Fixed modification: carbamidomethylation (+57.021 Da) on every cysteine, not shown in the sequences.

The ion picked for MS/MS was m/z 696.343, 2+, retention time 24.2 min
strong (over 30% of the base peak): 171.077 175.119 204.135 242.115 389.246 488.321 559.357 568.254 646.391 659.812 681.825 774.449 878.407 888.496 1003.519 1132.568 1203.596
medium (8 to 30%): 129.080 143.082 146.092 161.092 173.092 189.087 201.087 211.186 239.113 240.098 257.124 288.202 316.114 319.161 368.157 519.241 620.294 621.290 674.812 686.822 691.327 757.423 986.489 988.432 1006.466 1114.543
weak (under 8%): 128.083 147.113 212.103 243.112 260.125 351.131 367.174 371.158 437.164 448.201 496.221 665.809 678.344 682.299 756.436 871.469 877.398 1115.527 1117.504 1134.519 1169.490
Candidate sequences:
- STAEDNQSAVTIR | 99%
Mods: none
Molecular formula: C55H94N18O24
Share of listed intensity explained: 58%
Bonds covered: 11 of 12
Protein: Chaperone protein DnaK (dnaK, Q57AD7)
Protein positions: 422-434
Stretches of unproven order: S1-T2
Matched peaks:
161.092,a2
171.077,b2-H2O
173.092,internal TA
175.119,y1
189.087,b2
201.087,internal AE
242.115,b3-H2O
260.125,b3
288.202,y2
316.114,internal AED
371.158,b4-H2O
389.246,y3
488.321,y4
559.357,y5
646.391,y6
756.436,y7-H2O
757.423,y7-NH3
774.449,y7
871.469,y8-NH3
888.496,y8
986.489,y9-NH3
1003.519,y9
1114.543,y10-H2O
1115.527,y10-NH3
1132.568,y10
1203.596,y11

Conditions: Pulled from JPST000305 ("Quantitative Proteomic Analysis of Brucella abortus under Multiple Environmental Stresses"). Sample species: Brucella abortus. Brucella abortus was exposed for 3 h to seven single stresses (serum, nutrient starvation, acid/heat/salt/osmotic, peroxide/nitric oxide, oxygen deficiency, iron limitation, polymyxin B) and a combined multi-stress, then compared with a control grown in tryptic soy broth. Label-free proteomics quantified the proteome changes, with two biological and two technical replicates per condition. The sample: strain: 104-M; material: cells. The protease here was trypsin. The data come from Q Exactive.